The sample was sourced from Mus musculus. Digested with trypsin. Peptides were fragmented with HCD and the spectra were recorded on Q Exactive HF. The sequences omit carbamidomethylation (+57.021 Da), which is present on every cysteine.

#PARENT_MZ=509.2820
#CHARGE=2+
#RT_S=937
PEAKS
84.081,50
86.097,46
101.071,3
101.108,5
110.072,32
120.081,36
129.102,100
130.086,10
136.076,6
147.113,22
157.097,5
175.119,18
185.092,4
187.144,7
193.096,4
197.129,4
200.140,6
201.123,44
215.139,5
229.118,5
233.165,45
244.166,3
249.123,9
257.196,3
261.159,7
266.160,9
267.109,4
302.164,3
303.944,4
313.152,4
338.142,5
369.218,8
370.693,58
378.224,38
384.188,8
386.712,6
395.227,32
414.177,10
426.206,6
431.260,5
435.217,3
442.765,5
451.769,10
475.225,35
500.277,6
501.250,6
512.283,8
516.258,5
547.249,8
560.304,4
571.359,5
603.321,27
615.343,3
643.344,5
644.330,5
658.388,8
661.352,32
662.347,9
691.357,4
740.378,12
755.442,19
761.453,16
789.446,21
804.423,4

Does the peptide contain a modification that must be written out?
Nope.

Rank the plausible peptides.
DIKTENGLK (99%)

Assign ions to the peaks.
- 84.081: K-NH3 immonium
- 86.097: L/I immonium
- 101.108: K immonium
- 129.102: y1-H2O
- 130.086: y1-NH3
- 147.113: y1
- 201.123: a2
- 229.118: b2
- 386.712: y7-NH3++
- 395.227: y7++
- 431.260: y4
- 442.765: y8-H2O++
- 451.769: y8++
- 500.277: parent-H2O++
- 560.304: y5
- 643.344: y6-H2O
- 644.330: y6-NH3
- 661.352: y6
- 789.446: y7